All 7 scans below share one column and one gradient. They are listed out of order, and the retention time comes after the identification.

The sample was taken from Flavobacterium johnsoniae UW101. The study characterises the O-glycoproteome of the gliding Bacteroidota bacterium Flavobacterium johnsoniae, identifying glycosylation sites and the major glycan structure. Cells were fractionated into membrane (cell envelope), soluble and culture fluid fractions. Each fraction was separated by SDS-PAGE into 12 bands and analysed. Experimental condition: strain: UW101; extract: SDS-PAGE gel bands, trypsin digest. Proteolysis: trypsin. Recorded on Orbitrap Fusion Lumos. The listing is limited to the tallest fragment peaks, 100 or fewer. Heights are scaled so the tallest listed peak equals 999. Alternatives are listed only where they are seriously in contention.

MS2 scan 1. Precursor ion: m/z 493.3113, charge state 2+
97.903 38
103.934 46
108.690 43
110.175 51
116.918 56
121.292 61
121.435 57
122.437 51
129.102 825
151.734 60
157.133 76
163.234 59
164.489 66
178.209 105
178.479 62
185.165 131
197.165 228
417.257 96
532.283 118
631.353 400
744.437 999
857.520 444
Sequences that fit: {"KIIVDNKR": 0.99}
Annotation:
y3 417.257
y4 532.283
y5 631.353
y6 744.437
y7 857.520
Recorded at 17.9 min

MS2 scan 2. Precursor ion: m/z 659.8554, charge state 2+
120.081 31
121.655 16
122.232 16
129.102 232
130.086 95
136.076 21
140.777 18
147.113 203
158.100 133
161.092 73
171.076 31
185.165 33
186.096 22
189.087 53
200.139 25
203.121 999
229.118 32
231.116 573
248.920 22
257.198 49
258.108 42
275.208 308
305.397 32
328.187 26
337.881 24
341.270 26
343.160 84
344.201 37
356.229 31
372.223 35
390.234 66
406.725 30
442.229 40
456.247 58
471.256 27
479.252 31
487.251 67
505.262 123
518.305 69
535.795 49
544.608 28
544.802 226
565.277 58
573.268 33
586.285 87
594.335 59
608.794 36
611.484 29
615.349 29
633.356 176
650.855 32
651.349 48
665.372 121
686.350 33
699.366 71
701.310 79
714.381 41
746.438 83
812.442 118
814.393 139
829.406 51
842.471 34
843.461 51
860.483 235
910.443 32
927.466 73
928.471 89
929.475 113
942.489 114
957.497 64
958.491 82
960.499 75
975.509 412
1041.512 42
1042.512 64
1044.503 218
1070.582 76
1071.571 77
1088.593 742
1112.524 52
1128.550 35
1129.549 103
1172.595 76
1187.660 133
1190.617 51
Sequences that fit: {"MVLDNLKDDKK": 0.99}
Annotation:
y1-H2O 129.102
y1-NH3 130.086
y1 147.113
a2 203.121
internal LD 229.118
b2 231.116
y2-H2O 257.198
y2 275.208
internal VLD 328.187
internal LDN 343.160
b3 344.201
internal NLK 356.229
y3-H2O 372.223
y3 390.234
internal VLDN 442.229
internal LDNL 456.247
internal DNLK 471.256
y8-H2O++ 479.252
y4-H2O 487.251
y4 505.262
y9-H2O++ 535.795
y9++ 544.802
b5 573.268
y10++ 594.335
y5-H2O 615.349
y5 633.356
precursor-H2O++ 650.855
b6 686.350
y6 746.438
y7-H2O 842.471
y7-NH3 843.461
y7 860.483
b8 929.475
y8-H2O 957.497
y8-NH3 958.491
y8 975.509
b9 1044.503
y9-H2O 1070.582
y9-NH3 1071.571
y9 1088.593
b10 1172.595
y10 1187.660
Likely co-fragmented peptide: TSSNDFFTNRK [z=2] - b2 189.087, y4 518.305, y5 665.372, y6 812.442, y7 927.466, y8 1041.512
Recorded at 22.5 min

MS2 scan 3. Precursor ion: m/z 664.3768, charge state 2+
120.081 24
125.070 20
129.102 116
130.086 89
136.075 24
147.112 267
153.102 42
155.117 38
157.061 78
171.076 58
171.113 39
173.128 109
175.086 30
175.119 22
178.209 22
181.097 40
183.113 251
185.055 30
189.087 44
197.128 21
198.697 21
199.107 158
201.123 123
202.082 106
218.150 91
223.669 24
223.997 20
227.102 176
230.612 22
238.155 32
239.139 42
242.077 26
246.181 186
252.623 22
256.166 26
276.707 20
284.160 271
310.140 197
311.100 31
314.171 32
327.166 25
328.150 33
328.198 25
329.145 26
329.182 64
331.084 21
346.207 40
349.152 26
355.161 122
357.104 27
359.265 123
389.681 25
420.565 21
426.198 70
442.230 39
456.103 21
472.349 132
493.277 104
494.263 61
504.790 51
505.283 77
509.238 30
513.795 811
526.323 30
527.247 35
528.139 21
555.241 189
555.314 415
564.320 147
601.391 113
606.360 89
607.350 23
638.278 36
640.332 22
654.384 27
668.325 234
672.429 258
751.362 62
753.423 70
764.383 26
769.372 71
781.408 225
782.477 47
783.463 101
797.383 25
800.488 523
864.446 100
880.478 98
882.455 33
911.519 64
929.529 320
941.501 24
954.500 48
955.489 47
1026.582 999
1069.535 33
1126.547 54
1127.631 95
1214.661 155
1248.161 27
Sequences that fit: {"ISTPEQAEILVK": 0.99}
Annotation:
y1-H2O 129.102
y1-NH3 130.086
y1 147.112
internal ST-H2O 171.076
internal TP-CO 171.113
a2 173.128
internal TP-H2O 181.097
b2-H2O 183.113
internal ST 189.087
internal TP 199.107
b2 201.123
internal PE 227.102
y2 246.181
b3-H2O 284.160
internal TPE-H2O 310.140
internal AEI 314.171
internal TPE 328.150
internal EQA 329.145
internal PEQ 355.161
y3 359.265
internal PEQA 426.198
internal QAEI 442.230
y4 472.349
y9-H2O++ 504.790
y9-NH3++ 505.283
y9++ 513.795
internal PEQAE 555.241
y10-H2O++ 555.314
y10++ 564.320
y5 601.391
internal PEQAEI 668.325
y6 672.429
y7-H2O 782.477
y7-NH3 783.463
y7 800.488
y8-H2O 911.519
y8 929.529
y9 1026.582
y10 1127.631
y11 1214.661
Recorded at 32.5 min

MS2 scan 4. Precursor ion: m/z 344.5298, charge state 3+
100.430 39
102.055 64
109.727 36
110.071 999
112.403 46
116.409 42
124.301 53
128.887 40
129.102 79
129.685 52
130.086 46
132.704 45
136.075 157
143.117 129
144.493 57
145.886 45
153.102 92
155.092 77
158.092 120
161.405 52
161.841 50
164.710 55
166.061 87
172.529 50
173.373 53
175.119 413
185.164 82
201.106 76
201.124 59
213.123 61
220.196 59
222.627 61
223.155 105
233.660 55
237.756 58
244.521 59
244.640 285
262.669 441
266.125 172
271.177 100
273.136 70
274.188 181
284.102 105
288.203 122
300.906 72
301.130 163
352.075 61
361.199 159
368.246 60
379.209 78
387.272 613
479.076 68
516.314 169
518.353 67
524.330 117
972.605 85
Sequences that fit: {"HQLHEVIR": 0.99}
Annotation:
E immonium 102.055
H immonium 110.071
y1-NH3 158.092
y1 175.119
b2 266.125
y2-NH3 271.177
y2 288.203
b3-H2O 361.199
b3 379.209
y3 387.272
y4 516.314
Recorded at 19.7 min

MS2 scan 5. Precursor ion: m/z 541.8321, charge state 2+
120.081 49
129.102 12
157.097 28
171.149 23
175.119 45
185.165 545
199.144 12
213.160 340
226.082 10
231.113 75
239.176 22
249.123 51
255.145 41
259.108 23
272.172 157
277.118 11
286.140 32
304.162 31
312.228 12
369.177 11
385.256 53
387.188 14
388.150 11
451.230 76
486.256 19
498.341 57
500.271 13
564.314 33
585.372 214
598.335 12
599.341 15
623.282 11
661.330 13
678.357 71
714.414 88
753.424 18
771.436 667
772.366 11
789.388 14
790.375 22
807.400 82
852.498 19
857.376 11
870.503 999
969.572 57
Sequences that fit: {"LVVGESLIPR": 0.99}
Annotation:
internal VG-CO 129.102
internal VG 157.097
internal VV-CO 171.149
y1 175.119
a2 185.165
internal VV 199.144
b2 213.160
y2-NH3 255.145
y2 272.172
internal VGE 286.140
b3 312.228
y3 385.256
internal GESL 387.188
y4 498.341
y5 585.372
y6 714.414
y7-H2O 753.424
y7 771.436
y8-H2O 852.498
y8 870.503
y9 969.572
Recorded at 35.8 min

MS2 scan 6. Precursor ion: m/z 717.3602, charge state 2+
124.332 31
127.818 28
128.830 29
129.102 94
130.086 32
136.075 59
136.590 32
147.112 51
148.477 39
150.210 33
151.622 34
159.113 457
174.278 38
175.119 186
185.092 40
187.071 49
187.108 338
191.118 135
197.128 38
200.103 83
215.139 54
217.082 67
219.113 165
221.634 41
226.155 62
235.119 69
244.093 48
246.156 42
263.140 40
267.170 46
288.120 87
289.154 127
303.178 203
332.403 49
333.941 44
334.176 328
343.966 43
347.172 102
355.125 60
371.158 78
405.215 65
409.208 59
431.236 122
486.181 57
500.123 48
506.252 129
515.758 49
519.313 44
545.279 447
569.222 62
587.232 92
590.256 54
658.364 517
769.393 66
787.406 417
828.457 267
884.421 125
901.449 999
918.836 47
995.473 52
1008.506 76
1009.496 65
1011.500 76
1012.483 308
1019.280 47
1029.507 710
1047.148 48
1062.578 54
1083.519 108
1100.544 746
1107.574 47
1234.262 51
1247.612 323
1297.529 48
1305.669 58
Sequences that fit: {"SVFAQNEINQGAR": 0.99}
Annotation:
a2 159.113
y1 175.119
b2 187.108
internal FA-CO 191.118
internal AQ 200.103
internal FA 219.113
internal NE 244.093
y2 246.156
y3 303.178
b3 334.176
internal FAQ 347.172
b4 405.215
y4 431.236
y9-H2O++ 506.252
y5 545.279
y6 658.364
y7-H2O 769.393
y7 787.406
y8-NH3 884.421
y8 901.449
y9-H2O 1011.500
y9-NH3 1012.483
y9 1029.507
y10-NH3 1083.519
y10 1100.544
y11 1247.612
Recorded at 26.3 min

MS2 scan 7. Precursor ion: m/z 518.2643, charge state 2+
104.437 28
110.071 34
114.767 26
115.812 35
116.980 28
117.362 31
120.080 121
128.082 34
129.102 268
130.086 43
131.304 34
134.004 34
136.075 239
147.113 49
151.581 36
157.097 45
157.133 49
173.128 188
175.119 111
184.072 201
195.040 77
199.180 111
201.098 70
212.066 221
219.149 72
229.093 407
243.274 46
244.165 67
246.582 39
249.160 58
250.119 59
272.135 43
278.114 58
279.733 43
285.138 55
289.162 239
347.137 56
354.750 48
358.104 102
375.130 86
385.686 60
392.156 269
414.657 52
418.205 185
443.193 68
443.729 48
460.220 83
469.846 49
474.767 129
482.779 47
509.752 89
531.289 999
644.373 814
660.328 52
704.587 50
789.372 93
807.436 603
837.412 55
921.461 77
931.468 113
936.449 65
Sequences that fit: {"NNYILENR": 0.99}
Annotation:
Y immonium 136.075
y1 175.119
a2 201.098
b2-NH3 212.066
b2 229.093
internal NY-CO 250.119
y2-NH3 272.135
internal NY 278.114
y2 289.162
b3-NH3 375.130
b3 392.156
y3 418.205
precursor-NH3++ 509.752
y4 531.289
y5 644.373
y6 807.436
Recorded at 25.0 min